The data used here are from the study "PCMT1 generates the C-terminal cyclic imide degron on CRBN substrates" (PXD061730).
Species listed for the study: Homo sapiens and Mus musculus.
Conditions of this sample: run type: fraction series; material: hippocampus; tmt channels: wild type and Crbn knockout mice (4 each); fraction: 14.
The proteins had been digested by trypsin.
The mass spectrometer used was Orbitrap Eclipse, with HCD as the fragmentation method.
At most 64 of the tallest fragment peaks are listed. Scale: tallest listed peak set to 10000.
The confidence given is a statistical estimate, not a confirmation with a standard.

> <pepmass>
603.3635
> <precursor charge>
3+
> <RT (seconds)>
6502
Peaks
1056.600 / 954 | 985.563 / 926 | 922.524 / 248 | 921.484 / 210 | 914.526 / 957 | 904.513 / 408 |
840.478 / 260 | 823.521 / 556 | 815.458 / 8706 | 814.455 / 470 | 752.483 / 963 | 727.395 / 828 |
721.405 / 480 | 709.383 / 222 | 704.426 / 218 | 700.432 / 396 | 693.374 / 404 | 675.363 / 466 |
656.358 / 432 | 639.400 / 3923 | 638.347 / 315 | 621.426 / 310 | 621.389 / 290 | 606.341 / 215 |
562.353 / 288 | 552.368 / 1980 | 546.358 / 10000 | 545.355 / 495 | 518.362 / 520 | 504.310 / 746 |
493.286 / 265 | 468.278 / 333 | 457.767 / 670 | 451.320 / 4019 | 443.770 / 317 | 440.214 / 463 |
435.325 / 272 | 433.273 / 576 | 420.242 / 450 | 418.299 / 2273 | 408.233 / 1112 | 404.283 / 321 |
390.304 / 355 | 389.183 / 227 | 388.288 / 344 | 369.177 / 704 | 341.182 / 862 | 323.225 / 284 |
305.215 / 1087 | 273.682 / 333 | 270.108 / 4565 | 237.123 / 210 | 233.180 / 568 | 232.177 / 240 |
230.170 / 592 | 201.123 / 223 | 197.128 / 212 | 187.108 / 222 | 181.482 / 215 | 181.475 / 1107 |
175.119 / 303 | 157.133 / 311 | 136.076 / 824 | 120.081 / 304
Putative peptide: [TMTpro]-LQPGDVAAISTK[TMTpro]
Confidence: very strong
Modifications: a TMTpro tag on the N-terminus and a TMTpro tag on K12
Formula: C68[13C]14H140N16[15N]4O24
Error: -0.8 ppm
Cleavages seen: 10 of 11
Order not fixed by the main ion series: P3-G4
Annotated peaks: 201.123 internal-IS, 270.108 internal-PGD, 305.215 whole tag, 369.177 internal-PGDV, 390.304 a1+, 418.299 b1+, 440.214 internal-PGDVA, 451.320 y1+, 518.362 a2+, 546.358 b2+, 552.368 y2+, 621.389 y3-H2O+, 639.400 y3+, 700.432 b4+, 752.483 y4+, 815.458 b5+, 823.521 y5+, 914.526 b6+, 985.563 b7+, 1056.600 b8+